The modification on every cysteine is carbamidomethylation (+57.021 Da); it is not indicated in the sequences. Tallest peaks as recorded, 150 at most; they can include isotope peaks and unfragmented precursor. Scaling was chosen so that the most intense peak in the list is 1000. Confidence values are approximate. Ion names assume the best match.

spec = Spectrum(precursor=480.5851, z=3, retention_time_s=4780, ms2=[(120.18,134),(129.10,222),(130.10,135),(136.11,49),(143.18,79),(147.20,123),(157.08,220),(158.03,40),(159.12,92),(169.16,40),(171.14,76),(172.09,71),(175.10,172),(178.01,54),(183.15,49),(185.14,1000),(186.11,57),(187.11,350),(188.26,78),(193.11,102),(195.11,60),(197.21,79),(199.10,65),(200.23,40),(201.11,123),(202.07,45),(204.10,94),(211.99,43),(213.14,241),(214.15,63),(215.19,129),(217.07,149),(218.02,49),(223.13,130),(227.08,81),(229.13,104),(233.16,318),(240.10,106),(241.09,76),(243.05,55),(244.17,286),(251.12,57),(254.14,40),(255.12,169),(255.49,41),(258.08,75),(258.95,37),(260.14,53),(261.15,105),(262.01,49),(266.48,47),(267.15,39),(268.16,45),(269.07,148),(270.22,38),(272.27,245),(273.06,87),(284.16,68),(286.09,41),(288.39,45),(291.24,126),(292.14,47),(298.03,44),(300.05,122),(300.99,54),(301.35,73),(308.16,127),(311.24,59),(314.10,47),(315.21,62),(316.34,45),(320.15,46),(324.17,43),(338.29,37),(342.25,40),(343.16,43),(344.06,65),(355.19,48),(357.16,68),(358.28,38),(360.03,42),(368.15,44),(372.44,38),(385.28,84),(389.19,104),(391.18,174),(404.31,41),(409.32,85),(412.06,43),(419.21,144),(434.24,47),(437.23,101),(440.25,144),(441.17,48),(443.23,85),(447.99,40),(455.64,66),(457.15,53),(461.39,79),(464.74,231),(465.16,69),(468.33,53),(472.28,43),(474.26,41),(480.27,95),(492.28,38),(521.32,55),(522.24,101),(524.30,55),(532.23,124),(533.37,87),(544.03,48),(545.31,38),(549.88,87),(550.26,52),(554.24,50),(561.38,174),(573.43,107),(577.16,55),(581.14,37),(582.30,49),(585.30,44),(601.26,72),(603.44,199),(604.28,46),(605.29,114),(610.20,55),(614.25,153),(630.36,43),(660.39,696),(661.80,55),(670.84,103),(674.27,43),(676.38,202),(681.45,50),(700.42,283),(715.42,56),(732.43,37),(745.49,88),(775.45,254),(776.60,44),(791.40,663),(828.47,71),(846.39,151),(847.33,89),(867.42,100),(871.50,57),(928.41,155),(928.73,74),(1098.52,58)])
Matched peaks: 175.10 y1 +R, 272.27 y2 +P, 385.28 y3 +L, 193.11 y3^2, 573.43 y5 +GM, 660.39 y6 +S, 791.40 y7 +M, 928.41 y8 +H, 464.74 y8^2, 1098.52 y10 +GL, 549.88 y10^2, 614.25 y11^2 +E, 670.84 y12^2 +I, 213.14 b2 +VI, 342.25 b3 +E, 391.18 b7^2, 867.42 b8 +S, 157.08 y1-H2O, 255.12 y2-NH3, 195.11 b2-H2O, 324.17 b3-H2O, 185.14 a2
Interpretation: VIEGLHMSGMLPR [99%]
Modifications: none
Formula: C62H106N18O17S2
Theoretical neutral mass: 1438.7425 Da
Error: -6.2 ppm
Share of listed intensity explained: 32%
Cleavages seen: 10 of 12
Precursor neutral mass: 1438.733 Da

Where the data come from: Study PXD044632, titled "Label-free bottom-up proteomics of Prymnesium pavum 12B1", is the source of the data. Organism: Prymnesium parvum. Conditions of this sample: strain: 12B1; material: lyophilized cell pellet; extract: tryptic peptides (urea/SDS lysate). For digestion, trypsin was used. The measurements used Orbitrap Fusion as the mass spectrometer and HCD for fragmentation. MS2 resolution: low (0.5 m/z tolerance).